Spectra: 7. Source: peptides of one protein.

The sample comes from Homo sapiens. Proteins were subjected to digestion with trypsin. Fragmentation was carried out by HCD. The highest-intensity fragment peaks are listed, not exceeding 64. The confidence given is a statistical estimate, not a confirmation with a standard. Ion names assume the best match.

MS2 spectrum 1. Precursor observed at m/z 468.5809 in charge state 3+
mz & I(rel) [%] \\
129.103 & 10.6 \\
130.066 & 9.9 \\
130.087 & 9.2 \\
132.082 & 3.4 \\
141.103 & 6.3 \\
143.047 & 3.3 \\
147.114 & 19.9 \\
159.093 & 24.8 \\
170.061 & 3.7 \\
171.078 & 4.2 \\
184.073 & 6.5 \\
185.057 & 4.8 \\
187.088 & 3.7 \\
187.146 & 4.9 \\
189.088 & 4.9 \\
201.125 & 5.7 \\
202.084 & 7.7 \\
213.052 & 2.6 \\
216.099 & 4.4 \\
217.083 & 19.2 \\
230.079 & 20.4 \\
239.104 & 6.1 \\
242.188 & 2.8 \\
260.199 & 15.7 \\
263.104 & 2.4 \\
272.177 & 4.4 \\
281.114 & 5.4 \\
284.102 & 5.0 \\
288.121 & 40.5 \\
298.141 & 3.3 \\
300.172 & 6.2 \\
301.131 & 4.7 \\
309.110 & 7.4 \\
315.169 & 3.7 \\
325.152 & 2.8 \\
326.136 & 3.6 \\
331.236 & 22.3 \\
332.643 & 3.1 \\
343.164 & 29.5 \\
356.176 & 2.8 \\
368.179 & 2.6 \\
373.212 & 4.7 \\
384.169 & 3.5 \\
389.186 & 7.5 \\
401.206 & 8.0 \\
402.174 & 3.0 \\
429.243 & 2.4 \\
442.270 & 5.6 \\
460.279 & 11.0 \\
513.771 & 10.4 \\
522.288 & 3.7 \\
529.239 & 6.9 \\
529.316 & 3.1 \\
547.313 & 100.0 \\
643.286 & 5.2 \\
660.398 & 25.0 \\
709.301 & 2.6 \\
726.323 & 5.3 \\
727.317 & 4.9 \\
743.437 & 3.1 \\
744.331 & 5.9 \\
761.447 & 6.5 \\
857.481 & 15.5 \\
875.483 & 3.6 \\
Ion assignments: 129.103 [y1-H2O] | 130.087 [y1-NH3] | 147.114 [y1] | 159.093 [Imm-W] | 189.088 [int(SE-CO)] | 201.125 [int(LS)] | 202.084 [a2] | 213.052 [b2-NH3] | 216.099 [int(NT)] | 217.083 [int(SE)] | 230.079 [b2] | 242.188 [y2-H2O] | 260.199 [y2] | 272.177 [int(LW-CO)] | 288.121 [int(SEA)] | 300.172 [int(LW)] | 301.131 [int(WN)] | 315.169 [a3] | 325.152 [b3-H2O] | 326.136 [b3-NH3] | 331.236 [y3] | 343.164 [b3] | 401.206 [int(LSEA)] | 429.243 [y8-H2O++] | 442.270 [y4-H2O] | 460.279 [y4] | 522.288 [y9-H2O++] | 529.239 [b4] | 547.313 [y5] | 643.286 [b5] | 660.398 [y6] | 726.323 [b6-H2O] | 727.317 [b6-NH3] | 743.437 [y7-H2O] | 744.331 [b6] | 761.447 [y7] | 857.481 [y8-H2O] | 875.483 [y8]
Call: NDLWNTLSEALK, near certain, 99%

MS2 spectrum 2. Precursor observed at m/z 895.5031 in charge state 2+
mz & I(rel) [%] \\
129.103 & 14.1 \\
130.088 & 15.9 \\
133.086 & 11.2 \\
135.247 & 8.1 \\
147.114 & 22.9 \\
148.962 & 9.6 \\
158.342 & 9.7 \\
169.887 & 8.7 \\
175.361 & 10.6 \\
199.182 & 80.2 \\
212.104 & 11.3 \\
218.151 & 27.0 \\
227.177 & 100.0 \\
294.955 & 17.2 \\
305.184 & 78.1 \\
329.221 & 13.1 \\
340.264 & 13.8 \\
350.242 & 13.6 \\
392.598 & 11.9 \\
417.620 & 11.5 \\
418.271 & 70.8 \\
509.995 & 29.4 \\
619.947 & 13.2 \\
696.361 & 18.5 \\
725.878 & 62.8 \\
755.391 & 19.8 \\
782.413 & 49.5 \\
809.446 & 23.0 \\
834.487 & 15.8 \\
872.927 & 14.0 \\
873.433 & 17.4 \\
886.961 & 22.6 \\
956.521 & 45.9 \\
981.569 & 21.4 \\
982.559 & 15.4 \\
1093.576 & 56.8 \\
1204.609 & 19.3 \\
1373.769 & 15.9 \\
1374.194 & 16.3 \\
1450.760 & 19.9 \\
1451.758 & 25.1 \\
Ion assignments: 129.103 [y1-H2O] | 130.088 [y1-NH3] | 147.114 [y1] | 199.182 [a2] | 218.151 [y2] | 227.177 [b2] | 305.184 [y3] | 340.264 [b3] | 418.271 [y4] | 696.361 [y6] | 725.878 [y12++] | 782.413 [y13++] | 809.446 [y7] | 834.487 [b7] | 956.521 [y8] | 981.569 [b8] | 1093.576 [y9] | 1204.609 [y10-NH3] | 1450.760 [y12] | 1451.758 [y12 isotope]
Call: IIITQQHFIYDISAK, near certain, 99%

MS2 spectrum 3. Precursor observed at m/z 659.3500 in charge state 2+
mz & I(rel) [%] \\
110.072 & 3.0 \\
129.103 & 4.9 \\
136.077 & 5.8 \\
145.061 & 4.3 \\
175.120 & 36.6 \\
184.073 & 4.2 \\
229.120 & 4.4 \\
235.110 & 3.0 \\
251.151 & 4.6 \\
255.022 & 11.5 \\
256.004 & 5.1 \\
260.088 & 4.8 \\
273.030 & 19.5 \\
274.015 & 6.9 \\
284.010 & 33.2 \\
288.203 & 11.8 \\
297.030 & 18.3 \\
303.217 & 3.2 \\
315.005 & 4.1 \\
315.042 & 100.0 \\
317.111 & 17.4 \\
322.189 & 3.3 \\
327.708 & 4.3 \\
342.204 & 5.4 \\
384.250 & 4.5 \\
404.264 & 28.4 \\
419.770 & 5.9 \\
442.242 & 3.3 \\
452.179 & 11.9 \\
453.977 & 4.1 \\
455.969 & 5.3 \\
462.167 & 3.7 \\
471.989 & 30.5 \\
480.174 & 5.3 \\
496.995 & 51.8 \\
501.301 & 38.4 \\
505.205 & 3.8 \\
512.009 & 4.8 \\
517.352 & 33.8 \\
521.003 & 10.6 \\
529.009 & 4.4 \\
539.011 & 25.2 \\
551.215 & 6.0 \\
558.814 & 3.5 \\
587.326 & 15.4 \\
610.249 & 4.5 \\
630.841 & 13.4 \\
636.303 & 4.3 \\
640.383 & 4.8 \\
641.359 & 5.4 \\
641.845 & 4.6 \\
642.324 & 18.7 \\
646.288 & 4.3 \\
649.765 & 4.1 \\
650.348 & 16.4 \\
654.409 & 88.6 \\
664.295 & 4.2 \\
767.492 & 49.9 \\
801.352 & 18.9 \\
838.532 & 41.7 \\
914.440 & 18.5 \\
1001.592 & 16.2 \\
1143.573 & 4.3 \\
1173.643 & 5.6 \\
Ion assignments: 110.072 [Imm-H] | 136.077 [Imm-Y] | 145.061 [b2] | 175.120 [y1] | 184.073 [b3-H2O] | 235.110 [int(YA)] | 251.151 [int(LH)] | 260.088 [int(SGD)] | 303.217 [y2] | 317.111 [b4] | 322.189 [int(ALH)] | 384.250 [y6++] | 404.264 [y3] | 419.770 [y7++] | 452.179 [a5] | 462.167 [b5-H2O] | 480.174 [b5] | 501.301 [y8++] | 517.352 [y4] | 551.215 [b6] | 558.814 [y9++] | 587.326 [y10++] | 630.841 [y11++] | 636.303 [a7] | 646.288 [b7-H2O] | 650.348 [p-H2O++] | 654.409 [y5] | 664.295 [b7] | 767.492 [y6] | 801.352 [b8] | 838.532 [y7] | 914.440 [b9] | 1001.592 [y8] | 1143.573 [b11] | 1173.643 [y10]
Call: GSGDYALHITKR, very likely, 90%

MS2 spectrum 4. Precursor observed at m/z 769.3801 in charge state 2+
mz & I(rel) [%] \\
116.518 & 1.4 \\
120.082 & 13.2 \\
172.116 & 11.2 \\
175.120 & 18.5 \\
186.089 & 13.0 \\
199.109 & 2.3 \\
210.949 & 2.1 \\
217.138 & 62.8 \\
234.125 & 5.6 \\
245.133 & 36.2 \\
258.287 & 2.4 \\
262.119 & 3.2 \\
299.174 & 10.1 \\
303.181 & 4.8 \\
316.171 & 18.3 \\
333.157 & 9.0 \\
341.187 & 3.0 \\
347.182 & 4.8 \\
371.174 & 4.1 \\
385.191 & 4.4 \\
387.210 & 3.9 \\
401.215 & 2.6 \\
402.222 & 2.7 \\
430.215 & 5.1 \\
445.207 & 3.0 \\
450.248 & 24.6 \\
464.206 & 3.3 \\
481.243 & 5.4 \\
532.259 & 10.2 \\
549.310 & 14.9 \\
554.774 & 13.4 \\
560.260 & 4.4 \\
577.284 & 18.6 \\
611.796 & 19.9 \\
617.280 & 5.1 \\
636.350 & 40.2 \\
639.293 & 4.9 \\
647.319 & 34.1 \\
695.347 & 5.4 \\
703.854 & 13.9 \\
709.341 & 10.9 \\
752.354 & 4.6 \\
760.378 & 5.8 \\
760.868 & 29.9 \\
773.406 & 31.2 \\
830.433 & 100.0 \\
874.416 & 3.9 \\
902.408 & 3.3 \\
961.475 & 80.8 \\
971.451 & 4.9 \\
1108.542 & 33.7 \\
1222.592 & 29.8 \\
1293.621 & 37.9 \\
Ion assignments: 120.082 [Imm-F] | 175.120 [y1] | 186.089 [int(AN)] | 217.138 [a2] | 234.125 [int(NF-CO)] | 245.133 [b2] | 262.119 [int(NF)] | 299.174 [int(LAN)] | 303.181 [y2] | 316.171 [b3] | 333.157 [int(ANF)] | 387.210 [y6++] | 402.222 [a4] | 430.215 [b4] | 450.248 [y3] | 481.243 [y8++] | 549.310 [y4] | 554.774 [y9++] | 560.260 [b5-NH3] | 577.284 [b5] | 611.796 [y10++] | 636.350 [y5] | 647.319 [y11++] | 695.347 [y12-NH3++] | 703.854 [y12++] | 760.378 [p-H2O++] | 760.868 [p-NH3++] | 773.406 [y6] | 830.433 [y7] | 874.416 [a8] | 902.408 [b8] | 961.475 [y8] | 1108.542 [y9] | 1222.592 [y10] | 1293.621 [y11]
Call: MLANFMGHSVFQR, near certain, 99%

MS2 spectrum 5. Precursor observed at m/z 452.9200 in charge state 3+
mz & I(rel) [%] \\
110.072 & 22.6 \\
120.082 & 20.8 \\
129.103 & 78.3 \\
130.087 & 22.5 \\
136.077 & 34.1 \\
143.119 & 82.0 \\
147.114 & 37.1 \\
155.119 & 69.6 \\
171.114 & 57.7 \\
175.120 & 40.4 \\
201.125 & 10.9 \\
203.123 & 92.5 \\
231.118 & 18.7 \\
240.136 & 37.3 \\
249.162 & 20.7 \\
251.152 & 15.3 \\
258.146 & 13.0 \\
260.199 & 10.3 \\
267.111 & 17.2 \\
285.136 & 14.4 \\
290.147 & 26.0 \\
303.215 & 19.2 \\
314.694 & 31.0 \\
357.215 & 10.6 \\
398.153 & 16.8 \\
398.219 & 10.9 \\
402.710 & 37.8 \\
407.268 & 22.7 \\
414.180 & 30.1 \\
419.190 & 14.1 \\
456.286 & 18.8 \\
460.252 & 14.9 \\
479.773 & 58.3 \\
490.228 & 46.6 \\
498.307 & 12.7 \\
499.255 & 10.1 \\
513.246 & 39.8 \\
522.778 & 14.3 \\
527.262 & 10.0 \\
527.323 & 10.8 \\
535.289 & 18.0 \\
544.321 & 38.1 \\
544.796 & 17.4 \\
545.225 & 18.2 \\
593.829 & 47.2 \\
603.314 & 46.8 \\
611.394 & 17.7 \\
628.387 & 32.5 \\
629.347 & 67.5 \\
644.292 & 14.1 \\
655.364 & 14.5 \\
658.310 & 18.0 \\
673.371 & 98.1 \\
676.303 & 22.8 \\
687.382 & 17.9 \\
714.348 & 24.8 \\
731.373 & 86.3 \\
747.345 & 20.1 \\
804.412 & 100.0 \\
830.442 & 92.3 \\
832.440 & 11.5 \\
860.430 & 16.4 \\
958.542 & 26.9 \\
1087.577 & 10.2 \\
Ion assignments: 143.119 [a2] | 171.114 [b2] | 175.120 [y1] | 290.147 [y2] | 357.215 [int(VEK)] | 419.190 [y3] | 456.286 [int(VEKV)] | 479.773 [y8++] | 490.228 [y4] | 527.323 [b5] | 535.289 [y9-H2O++] | 593.829 [y10++] | 603.314 [y5] | 629.347 [y11++] | 714.348 [y6-NH3] | 731.373 [y6] | 830.442 [y7] | 958.542 [y8] | 1087.577 [y9]
Call: VAVEKVQLAEDR, very likely, 90%

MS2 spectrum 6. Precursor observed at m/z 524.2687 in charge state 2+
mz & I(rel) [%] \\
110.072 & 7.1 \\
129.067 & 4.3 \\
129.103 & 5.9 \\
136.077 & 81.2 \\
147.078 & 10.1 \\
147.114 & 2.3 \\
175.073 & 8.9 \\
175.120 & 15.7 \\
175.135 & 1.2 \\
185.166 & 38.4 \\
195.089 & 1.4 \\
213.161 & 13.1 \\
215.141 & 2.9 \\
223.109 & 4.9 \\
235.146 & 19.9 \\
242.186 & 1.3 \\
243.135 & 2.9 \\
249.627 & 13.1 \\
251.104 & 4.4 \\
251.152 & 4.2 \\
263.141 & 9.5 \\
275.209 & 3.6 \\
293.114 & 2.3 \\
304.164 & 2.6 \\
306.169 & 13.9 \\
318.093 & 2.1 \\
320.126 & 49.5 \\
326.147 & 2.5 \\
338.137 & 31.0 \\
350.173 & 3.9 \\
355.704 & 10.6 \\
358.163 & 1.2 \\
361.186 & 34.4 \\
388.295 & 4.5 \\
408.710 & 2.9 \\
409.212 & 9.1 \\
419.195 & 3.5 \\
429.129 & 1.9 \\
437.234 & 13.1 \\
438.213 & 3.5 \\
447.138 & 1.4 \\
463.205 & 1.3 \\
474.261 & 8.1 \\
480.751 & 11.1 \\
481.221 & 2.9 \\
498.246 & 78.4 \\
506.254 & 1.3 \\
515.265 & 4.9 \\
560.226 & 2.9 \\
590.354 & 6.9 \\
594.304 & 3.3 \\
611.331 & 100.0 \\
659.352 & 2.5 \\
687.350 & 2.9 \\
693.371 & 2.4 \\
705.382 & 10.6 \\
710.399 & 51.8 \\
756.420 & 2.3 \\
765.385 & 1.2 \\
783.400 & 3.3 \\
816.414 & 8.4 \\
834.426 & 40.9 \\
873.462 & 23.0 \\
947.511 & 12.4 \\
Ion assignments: 110.072 [Imm-H] | 136.077 [Imm-Y] | 147.078 [a2] | 175.073 [b2] | 175.120 [y1] | 185.166 [int(VL-CO)] | 195.089 [int(HG)] | 213.161 [int(VL)] | 223.109 [int(SY-CO)] | 235.146 [int(YV-CO)] | 249.627 [y4++] | 251.104 [int(SY)] | 251.152 [int(LH)] | 263.141 [int(YV)] | 304.164 [y2] | 306.169 [y5++] | 320.126 [b3-H2O] | 338.137 [b3] | 350.173 [int(SYV)] | 355.704 [y6++] | 361.186 [y3] | 419.195 [b4-H2O] | 437.234 [y7++] | 480.751 [y8++] | 481.221 [y4-NH3] | 498.246 [y4] | 515.265 [p-H2O++] | 594.304 [y5-NH3] | 611.331 [y5] | 659.352 [a6] | 687.350 [b6] | 693.371 [y6-NH3] | 710.399 [y6] | 873.462 [y7]
Call: SSYVLHGER, near certain, 99%

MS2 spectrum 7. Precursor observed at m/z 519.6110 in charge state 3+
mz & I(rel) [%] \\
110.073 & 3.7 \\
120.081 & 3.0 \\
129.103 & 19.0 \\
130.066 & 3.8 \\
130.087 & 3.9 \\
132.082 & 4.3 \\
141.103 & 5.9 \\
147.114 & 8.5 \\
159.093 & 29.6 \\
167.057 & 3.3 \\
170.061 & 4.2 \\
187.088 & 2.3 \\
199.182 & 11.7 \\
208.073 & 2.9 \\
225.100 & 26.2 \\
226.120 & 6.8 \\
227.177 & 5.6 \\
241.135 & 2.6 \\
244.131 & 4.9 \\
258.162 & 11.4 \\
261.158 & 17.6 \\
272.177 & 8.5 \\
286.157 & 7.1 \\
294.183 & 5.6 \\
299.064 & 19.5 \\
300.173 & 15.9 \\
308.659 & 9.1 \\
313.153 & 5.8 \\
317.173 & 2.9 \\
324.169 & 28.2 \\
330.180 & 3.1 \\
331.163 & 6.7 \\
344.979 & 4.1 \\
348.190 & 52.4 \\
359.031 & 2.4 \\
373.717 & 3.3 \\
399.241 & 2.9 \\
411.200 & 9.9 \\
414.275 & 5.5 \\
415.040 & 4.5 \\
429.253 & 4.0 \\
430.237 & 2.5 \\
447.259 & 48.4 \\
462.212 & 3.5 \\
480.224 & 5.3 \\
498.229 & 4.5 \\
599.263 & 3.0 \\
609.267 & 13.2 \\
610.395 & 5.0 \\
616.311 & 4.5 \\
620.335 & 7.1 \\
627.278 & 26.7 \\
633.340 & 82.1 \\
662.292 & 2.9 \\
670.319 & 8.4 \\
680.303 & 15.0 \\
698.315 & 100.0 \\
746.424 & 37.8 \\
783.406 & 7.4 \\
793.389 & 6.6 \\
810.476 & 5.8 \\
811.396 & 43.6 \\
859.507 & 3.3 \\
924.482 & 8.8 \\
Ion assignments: 110.073 [Imm-H] | 129.103 [y1-H2O] | 130.087 [y1-NH3] | 147.114 [y1] | 159.093 [Imm-W] | 199.182 [int(II-CO)] | 225.100 [b2] | 227.177 [int(II)] | 244.131 [y2-NH3] | 258.162 [int(WV-CO)] | 261.158 [y2] | 272.177 [int(IW-CO)] | 286.157 [int(WV)] | 300.173 [int(IW)] | 308.659 [y5-NH3++] | 317.173 [y5++] | 324.169 [b3] | 330.180 [y3-H2O] | 331.163 [y3-NH3] | 348.190 [y3] | 373.717 [y6++] | 399.241 [int(IWV)] | 411.200 [b4] | 429.253 [y4-H2O] | 430.237 [y4-NH3] | 447.259 [y4] | 480.224 [b5-H2O] | 498.229 [b5] | 609.267 [b6-H2O] | 616.311 [y5-NH3] | 627.278 [b6] | 633.340 [y5] | 670.319 [a7] | 680.303 [b7-H2O] | 698.315 [b7] | 746.424 [y6] | 783.406 [a8] | 793.389 [b8-H2O] | 811.396 [b8] | 859.507 [y7] | 924.482 [b9]
Call: SHVSSEAIIWVSNK, near certain, 99%

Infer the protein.
Thyrotropin-releasing hormone-degrading ectoenzyme (TRHDE, Q9UKU6).

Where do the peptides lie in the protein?
VAVEKVQLAEDR (232-243), SSYVLHGER (296-304), GSGDYALHITKR (409-420), MLANFMGHSVFQR (581-593), NDLWNTLSEALK (610-621), IIITQQHFIYDISAK (657-671), SHVSSEAIIWVSNK (696-709).

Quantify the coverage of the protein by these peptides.
Covered: 87 of 1069 residues = 8%.